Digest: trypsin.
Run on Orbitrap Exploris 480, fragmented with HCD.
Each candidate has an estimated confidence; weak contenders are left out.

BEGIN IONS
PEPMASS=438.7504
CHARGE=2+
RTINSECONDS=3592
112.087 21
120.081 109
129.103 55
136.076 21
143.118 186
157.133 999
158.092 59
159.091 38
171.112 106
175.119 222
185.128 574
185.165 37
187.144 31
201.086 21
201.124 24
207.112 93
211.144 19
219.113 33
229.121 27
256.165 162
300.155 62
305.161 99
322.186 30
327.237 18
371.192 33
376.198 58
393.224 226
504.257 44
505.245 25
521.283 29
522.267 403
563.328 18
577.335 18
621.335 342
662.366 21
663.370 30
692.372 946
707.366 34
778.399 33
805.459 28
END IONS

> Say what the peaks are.
a2	157.133
y6	692.372
b2	185.128
y4	522.267
y5	621.335
y3	393.224
y1	175.119
int AV-CO	143.118
b3	256.165
Imm-F	120.081
int AV	171.112
y2-NH3	305.161
int AVE	300.155
y1-NH3	158.092
y3-NH3	376.198
y4-H2O	504.257
int AVEA	371.192
int AF	219.113
y2	322.186
y7	805.459
y4-NH3	505.245
Imm-R-NH3	112.087
int EA	201.086

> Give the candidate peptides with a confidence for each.
1. ALAVEAFR (secure)